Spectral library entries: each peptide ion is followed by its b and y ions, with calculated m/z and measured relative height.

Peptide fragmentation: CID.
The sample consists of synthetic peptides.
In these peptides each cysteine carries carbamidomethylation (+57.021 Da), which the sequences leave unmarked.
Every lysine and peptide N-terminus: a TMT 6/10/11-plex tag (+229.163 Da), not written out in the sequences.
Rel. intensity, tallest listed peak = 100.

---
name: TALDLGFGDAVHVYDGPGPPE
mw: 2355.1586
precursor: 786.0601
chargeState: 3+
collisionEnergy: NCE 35
ions:
- [1008.007, 100, "b18++"]
- [902.459, 68, "b15++"]
- [844.946, 57, "b14++"]
- [930.970, 51, "b16++"]
- [342.166, 23, "y3"]
- [763.414, 22, "b13++"]
- [553.262, 18, "y6"]
- [1056.534, 16, "b19++"]
- [496.240, 14, "y5"]
- [668.289, 14, "y7"]
- [713.880, 11, "b12++"]
- [979.497, 7, "b17++"]
- [831.352, 6, "y8"]
- [705.320, 5, "y14++"]
- [930.420, 5, "y9"]
- [630.366, 4, "b4"]
- [743.450, 4, "b5"]
- [800.472, 4, "b6"]
- [245.113, 3, "y2"]
- [676.810, 3, "y13++"]
- [1067.479, 3, "y10"]
- [399.187, 2, "y4"]
- [921.421, 2, "y18++"]
- [402.255, 1, "b2"]
- [619.296, 1, "y12++"]
- [863.907, 1, "y17++"]
- [947.540, 1, "b7"]
- [1004.561, 1, "b8"]
- [1105.060, 1, "b20++"]

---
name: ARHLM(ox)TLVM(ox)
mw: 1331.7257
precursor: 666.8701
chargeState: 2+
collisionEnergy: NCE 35
ions:
- [584.347, 100, "b8++"]
- [534.813, 39, "b7++"]
- [626.289, 26, "y5"]
- [1068.619, 4, "b7"]

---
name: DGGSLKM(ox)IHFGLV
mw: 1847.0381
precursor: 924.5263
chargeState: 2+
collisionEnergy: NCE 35
ions:
- [865.987, 100, "b12++"]
- [707.400, 64, "b9++"]
- [780.934, 56, "b10++"]
- [809.445, 39, "b11++"]
- [1503.855, 23, "y12"]
- [345.197, 20, "b1"]
- [752.431, 20, "y12++"]
- [572.319, 16, "y5"]
- [1276.734, 16, "b8"]
- [685.403, 10, "y6"]
- [1016.614, 10, "b6"]
- [723.921, 9, "y11++"]
- [832.439, 7, "y7"]
- [582.328, 6, "b7++"]
- [659.356, 6, "b5"]
- [1163.649, 6, "b7"]
- [651.894, 5, "y9++"]
- [546.272, 4, "b4"]
- [638.870, 4, "b8++"]
- [695.410, 4, "y10++"]
- [508.811, 3, "b6++"]
- [1189.696, 3, "y8"]
- [1413.792, 3, "b9"]
- [1446.834, 3, "y11"]
- [343.205, 2, "y6++"]
- [402.219, 2, "b2"]
- [435.260, 2, "y4"]
- [459.240, 2, "b3"]
- [595.352, 2, "y8++"]
- [1617.882, 2, "b11"]
- [1302.781, 1, "y9"]

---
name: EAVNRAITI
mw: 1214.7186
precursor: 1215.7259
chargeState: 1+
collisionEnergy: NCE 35
ions:
- [857.520, 100, "y8"]
- [799.462, 24, "b5"]
- [1084.631, 17, "b8"]
- [983.584, 10, "b7"]
- [529.318, 9, "b3"]
- [643.361, 9, "b4"]
- [430.250, 8, "b2"]
- [870.500, 5, "b6"]
- [573.372, 4, "y5"]
- [359.213, 3, "b1"]
- [687.415, 3, "y6"]
- [786.483, 2, "y7"]

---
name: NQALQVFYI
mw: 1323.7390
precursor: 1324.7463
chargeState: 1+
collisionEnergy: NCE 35
ions:
- [1193.652, 100, "b8"]
- [883.520, 99, "b6"]
- [1030.588, 99, "b7"]
- [784.451, 80, "b5"]
- [656.393, 28, "b4"]
- [543.309, 19, "b3"]
- [472.272, 11, "b2"]

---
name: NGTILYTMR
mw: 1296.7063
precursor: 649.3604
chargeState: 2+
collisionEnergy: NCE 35
ions:
- [728.450, 100, "b5"]
- [891.514, 56, "b6"]
- [615.366, 53, "b4"]
- [1123.602, 35, "b8"]
- [992.561, 34, "b7"]
- [954.508, 32, "y8"]
- [502.282, 25, "b3"]
- [683.354, 21, "y5"]
- [570.270, 20, "y4"]
- [796.439, 19, "y6"]
- [344.213, 17, "b1"]
- [897.486, 12, "y7"]
- [407.207, 9, "y3"]
- [401.235, 8, "b2"]
- [306.159, 6, "y2"]
- [477.758, 5, "y8++"]
- [285.639, 4, "y4++"]

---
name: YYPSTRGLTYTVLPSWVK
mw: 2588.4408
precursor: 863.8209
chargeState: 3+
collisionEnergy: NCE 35
ions:
- [845.508, 100, "y5"]
- [766.901, 48, "b11++"]
- [816.435, 43, "b12++"]
- [872.977, 32, "b13++"]
- [376.276, 29, "y1"]
- [1017.583, 28, "y16++"]
- [1099.115, 26, "y17++"]
- [958.592, 17, "y6"]
- [475.344, 14, "y2"]
- [661.423, 13, "y3"]
- [748.456, 13, "y4"]
- [1107.594, 13, "b17++"]
- [556.297, 12, "b2"]
- [716.377, 12, "b10++"]
- [1058.059, 12, "b16++"]
- [1744.947, 12, "b13"]
- [768.455, 9, "y11++"]
- [841.429, 9, "b5"]
- [393.234, 7, "b1"]
- [423.258, 7, "y5++"]
- [965.020, 7, "b15++"]
- [479.800, 6, "y6++"]
- [921.504, 6, "b14++"]
- [1057.661, 6, "y7"]
- [499.269, 4, "b6++"]
- [634.845, 4, "b9++"]
- [740.382, 4, "b4"]
- [969.057, 4, "y15++"]
- [1158.708, 4, "y8"]
- [1631.863, 4, "b12"]
- [529.334, 3, "y7++"]
- [584.322, 3, "b8++"]
- [653.350, 3, "b3"]
- [711.913, 3, "y10++"]
- [875.017, 3, "y13++"]
- [925.541, 3, "y14++"]
- [997.530, 3, "b6"]
- [1321.772, 3, "y9"]
- [331.215, 1, "y3++"]
- [1054.552, 1, "b7"]
- [1167.636, 1, "b8"]
- [1268.684, 1, "b9"]
- [1422.819, 1, "y10"]
- [1532.795, 1, "b11"]
- [1592.925, 1, "y12"]

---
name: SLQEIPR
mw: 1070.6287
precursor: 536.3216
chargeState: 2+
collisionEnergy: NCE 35
ions:
- [687.387, 100, "b4"]
- [385.256, 52, "y3"]
- [800.472, 51, "b5"]
- [558.345, 16, "b3"]
- [272.172, 12, "y2"]
- [755.441, 11, "y6"]
- [175.119, 8, "y1"]
- [430.286, 8, "b2"]
- [642.357, 8, "y5"]
- [317.202, 6, "b1"]
- [897.524, 6, "b6"]
- [514.298, 5, "y4"]

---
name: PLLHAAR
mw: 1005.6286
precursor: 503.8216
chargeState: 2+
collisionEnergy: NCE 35
ions:
- [345.729, 100, "b4++"]
- [832.524, 99, "b6"]
- [416.766, 91, "b6++"]
- [553.391, 90, "b3"]
- [381.247, 88, "b5++"]
- [440.307, 58, "b2"]
- [175.119, 56, "y1"]
- [761.487, 52, "b5"]
- [454.252, 51, "y4"]
- [690.450, 46, "b4"]
- [567.336, 38, "y5"]
- [317.193, 20, "y3"]
- [680.420, 20, "y6"]
- [246.156, 10, "y2"]
- [340.714, 4, "y6++"]
- [284.172, 3, "y5++"]
- [327.223, 1, "b1"]

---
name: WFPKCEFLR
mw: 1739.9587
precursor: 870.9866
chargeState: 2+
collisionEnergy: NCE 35
ions:
- [1178.655, 100, "y7"]
- [1325.724, 57, "y8"]
- [416.250, 45, "b1"]
- [563.318, 32, "b2"]
- [783.931, 30, "b8++"]
- [663.366, 27, "y8++"]
- [727.389, 26, "b7++"]
- [1566.854, 21, "b8"]
- [435.271, 20, "y3"]
- [653.855, 20, "b6++"]
- [589.333, 19, "b5++"]
- [1306.702, 17, "b6"]
- [564.314, 11, "y4"]
- [724.345, 10, "y5"]
- [1081.603, 7, "y6"]
- [1453.770, 7, "b7"]
- [1017.629, 5, "b4"]
- [1177.659, 5, "b5"]
- [509.318, 3, "b4++"]
- [660.371, 2, "b3"]
- [541.305, 1, "y6++"]

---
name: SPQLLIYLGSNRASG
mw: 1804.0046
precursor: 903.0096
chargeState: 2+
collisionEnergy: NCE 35
ions:
- [1488.817, 100, "y14"]
- [924.453, 76, "y9"]
- [768.482, 72, "b5"]
- [881.566, 65, "b6"]
- [1037.537, 60, "y10"]
- [865.494, 46, "b14++"]
- [655.398, 44, "b4"]
- [1150.621, 41, "y11"]
- [648.306, 38, "y7"]
- [761.390, 37, "y8"]
- [1044.629, 36, "b7"]
- [317.202, 26, "b1"]
- [786.459, 26, "b12++"]
- [1157.713, 26, "b8"]
- [1263.706, 23, "y12"]
- [542.314, 22, "b3"]
- [744.912, 15, "y14++"]
- [821.978, 10, "b13++"]
- [591.284, 7, "y6"]
- [1214.735, 7, "b9"]
- [504.252, 4, "y5"]
- [1391.764, 4, "y13"]
- [696.386, 3, "y13++"]
- [1301.767, 3, "b10"]
- [1415.810, 3, "b11"]
- [381.199, 2, "y8++"]
- [390.210, 2, "y4"]
- [414.255, 2, "b2"]
- [575.814, 2, "y11++"]
- [632.356, 2, "y12++"]
- [462.730, 1, "y9++"]

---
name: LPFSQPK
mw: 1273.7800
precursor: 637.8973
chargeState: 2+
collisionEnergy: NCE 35
ions:
- [932.540, 100, "y6"]
- [343.254, 44, "b1"]
- [473.328, 39, "y2"]
- [802.466, 15, "b5"]
- [587.375, 9, "b3"]
- [466.774, 8, "y6++"]
- [688.419, 8, "y4"]
- [674.407, 5, "b4"]
- [601.387, 4, "y3"]
- [376.276, 3, "y1"]
- [835.488, 3, "y5"]
- [440.307, 1, "b2"]